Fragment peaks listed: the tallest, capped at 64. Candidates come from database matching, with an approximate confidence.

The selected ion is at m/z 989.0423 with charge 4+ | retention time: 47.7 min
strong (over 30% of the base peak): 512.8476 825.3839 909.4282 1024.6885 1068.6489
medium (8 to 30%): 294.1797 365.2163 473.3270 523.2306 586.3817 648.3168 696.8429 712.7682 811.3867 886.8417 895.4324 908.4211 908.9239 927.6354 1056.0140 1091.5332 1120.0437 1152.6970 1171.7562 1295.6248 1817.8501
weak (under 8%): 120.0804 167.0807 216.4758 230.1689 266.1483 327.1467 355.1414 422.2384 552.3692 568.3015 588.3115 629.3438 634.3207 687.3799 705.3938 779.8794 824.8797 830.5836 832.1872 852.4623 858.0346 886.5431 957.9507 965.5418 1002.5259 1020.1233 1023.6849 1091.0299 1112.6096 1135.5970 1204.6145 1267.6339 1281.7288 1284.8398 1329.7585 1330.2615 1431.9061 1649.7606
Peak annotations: 120.0804 [F immonium] | 230.1689 [intact tag] | 266.1483 [internal-PAP] | 294.1797 [internal-PPV] | 355.1414 [internal-C(+57.02)PP] | 365.2163 [internal-APPV] | 422.2384 [internal-PPVAG] | 473.3270 [y2] | 512.8476 [y5²⁺] | 523.2306 [internal-PPC(+57.02)PA] | 552.3692 [internal-PPK(+229.16)] | 568.3015 [b5²⁺] | 586.3817 [y6²⁺] | 648.3168 [b6²⁺] | 696.8429 [b7²⁺] | 712.7682 [y16³⁺] | 825.3839 [b9²⁺] | 830.5836 [y3] | 858.0346 [y11²⁺] | 886.5431 [y12²⁺] | 886.8417 [y21³⁺] | 909.4282 [b11²⁺] | 927.6354 [y4] | 957.9507 [b12²⁺] | 1020.1233 [y15²⁺] | 1024.6885 [y5] | 1056.0140 [b14²⁺] | 1068.6489 [y16²⁺] | 1091.5332 [b15²⁺] | 1120.0437 [b16²⁺] | 1135.5970 [b5] | 1152.6970 [y18²⁺] | 1171.7562 [y6] | 1267.6339 [a6] | 1284.8398 [y7] | 1295.6248 [b6] | 1329.7585 [y21²⁺] | 1330.2615 [y21²⁺ M+1] | 1431.9061 [y8] | 1649.7606 [b9] | 1817.8501 [b11]
Ranking: {"(+229.16)-K(+229.16)C(+57.02)C(+57.02)VEC(+57.02)PPC(+57.02)PAPPVAGPSVFLFPPK(+229.16)PK(+229.16)": "high"}
Modified residues: a TMT 6/10/11-plex tag on the N-terminus, a TMT 6/10/11-plex tag on K1, carbamidomethylation on C2, carbamidomethylation on C3, carbamidomethylation on C6, carbamidomethylation on C9, a TMT 6/10/11-plex tag on K25 and a TMT 6/10/11-plex tag on K27
Chemical formula: C170[13C]16H294N38[15N]4O43S4
Monoisotopic mass: 3952.1411 Da
Explained intensity: 82%
Backbone bonds with an ion: 16 of 26
Organism: Homo sapiens
Precursor neutral mass: 3952.140 Da

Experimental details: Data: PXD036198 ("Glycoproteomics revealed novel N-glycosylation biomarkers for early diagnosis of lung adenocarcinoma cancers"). The biological source of the sample is Homo sapiens. Recorded for this sample: material: blood plasma; extract: HILIC-enriched N-glycopeptides, deglycosylated with PNGase F; mixed groups: stage I lung adenocarcinoma and healthy controls. The protease here was trypsin. Spectra were acquired by HCD fragmentation; the instrument was Q Exactive HF.